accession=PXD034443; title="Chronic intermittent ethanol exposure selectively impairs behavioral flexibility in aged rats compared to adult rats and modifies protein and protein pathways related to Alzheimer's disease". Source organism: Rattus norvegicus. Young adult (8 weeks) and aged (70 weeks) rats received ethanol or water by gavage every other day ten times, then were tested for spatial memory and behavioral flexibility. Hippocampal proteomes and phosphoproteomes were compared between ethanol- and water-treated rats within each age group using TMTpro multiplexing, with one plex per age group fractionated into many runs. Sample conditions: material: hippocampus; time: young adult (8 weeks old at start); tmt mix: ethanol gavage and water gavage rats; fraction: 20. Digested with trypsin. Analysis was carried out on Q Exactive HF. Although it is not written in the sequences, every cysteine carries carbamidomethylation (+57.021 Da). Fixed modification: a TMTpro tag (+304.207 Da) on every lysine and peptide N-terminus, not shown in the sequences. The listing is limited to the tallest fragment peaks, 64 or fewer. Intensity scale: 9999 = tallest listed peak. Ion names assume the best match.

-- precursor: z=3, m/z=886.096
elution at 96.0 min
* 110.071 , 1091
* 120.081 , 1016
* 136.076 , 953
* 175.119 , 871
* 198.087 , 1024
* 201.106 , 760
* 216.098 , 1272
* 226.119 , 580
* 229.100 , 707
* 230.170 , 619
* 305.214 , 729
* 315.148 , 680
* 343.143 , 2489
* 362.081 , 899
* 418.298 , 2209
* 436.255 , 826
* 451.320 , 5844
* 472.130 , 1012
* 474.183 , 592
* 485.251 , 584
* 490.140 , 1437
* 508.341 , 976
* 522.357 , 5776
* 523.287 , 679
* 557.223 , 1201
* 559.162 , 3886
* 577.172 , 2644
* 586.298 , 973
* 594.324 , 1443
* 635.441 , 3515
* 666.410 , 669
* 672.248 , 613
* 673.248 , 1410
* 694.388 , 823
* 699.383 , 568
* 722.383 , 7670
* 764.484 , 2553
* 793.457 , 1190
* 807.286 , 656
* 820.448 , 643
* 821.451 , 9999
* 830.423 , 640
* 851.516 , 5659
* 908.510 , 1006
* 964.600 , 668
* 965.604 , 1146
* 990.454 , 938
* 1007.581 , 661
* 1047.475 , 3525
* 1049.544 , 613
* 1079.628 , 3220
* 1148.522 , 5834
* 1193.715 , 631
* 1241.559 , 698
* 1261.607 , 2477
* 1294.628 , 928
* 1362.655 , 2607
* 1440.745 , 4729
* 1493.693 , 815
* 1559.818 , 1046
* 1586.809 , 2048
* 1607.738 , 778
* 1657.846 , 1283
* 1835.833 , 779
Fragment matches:
y1 +R 175.119
y3 +FY 485.251
y4 +T 586.298
y5 +L 699.383
y6 +M 830.423
y7 +C 990.454
y8 +G 1047.475
y9 +T 1148.522
y10 +I 1261.607
y11 +T 1362.655
y12 +M 1493.693
y13 +N 1607.738
y15 +PM 1835.833
b1 +M 436.255
b2 +S 523.287
b3 +A 594.324
b4 +Q 722.383
b5 +V 821.451
b7 +PM 1049.544
b9 +NM 1294.628
a4 694.388
a5 793.457
int(PMN) 343.143
int(PMNM) 474.183
F immonium 120.081
Y immonium 136.076
intact tag 305.214
Match: MSAQVPMNMTITGCMLTFYR
Confidence in the match: 0.99
Mods: only the fixed ones
Bonds covered: 17 of 19
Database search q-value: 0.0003
Protein: Sideroflexin-3 (Sfxn3, Q9JHY2)
Location: 92-111
Observed mass: 2655.266 Da